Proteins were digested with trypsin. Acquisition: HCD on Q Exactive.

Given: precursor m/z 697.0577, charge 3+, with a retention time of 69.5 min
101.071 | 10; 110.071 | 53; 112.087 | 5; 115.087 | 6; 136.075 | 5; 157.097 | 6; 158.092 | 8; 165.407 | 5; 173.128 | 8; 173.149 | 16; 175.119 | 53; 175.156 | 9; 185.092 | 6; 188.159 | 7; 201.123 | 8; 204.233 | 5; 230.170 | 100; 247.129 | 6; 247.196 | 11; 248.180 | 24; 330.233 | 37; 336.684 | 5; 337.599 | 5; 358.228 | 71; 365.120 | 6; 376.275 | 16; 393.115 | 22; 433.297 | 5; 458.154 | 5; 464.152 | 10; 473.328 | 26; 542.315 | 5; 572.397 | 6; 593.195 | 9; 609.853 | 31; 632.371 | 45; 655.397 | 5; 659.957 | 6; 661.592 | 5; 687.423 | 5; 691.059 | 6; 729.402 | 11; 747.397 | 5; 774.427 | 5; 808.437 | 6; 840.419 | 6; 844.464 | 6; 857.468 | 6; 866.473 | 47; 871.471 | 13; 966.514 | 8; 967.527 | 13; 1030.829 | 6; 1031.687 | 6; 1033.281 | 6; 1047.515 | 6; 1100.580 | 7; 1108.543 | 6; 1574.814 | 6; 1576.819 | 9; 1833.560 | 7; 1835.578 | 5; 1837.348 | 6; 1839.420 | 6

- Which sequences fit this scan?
  [+229.1629]-QPSITDNK[+229.1629]DGTVTVR [almost certain]

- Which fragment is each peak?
  175.119 → y1
632.371 → y6
747.397 → y7
609.853 → y9++
774.427 → y12++
866.473 → y14++
358.228 → b1
542.315 → b3
655.397 → b4
871.471 → b6
729.402 → b9++
808.437 → b11++
158.092 → y1-NH3
857.468 → y14-H2O++
330.233 → a1
691.059 → precursor-H2O+++
157.097 → PS-CO internal
173.128 → SI-CO internal
185.092 → PS internal
201.123 → SI internal
101.071 → Imm-Q
112.087 → Imm-R-NH3
230.170 → cleaved tag

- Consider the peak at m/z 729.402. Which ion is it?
  For m/z 729.402, the assignment is b9++: the first 9 residues (QPSITDNKD), charge 2+.

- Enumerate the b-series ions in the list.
  b1, b3, b4, b6, b9 and b11.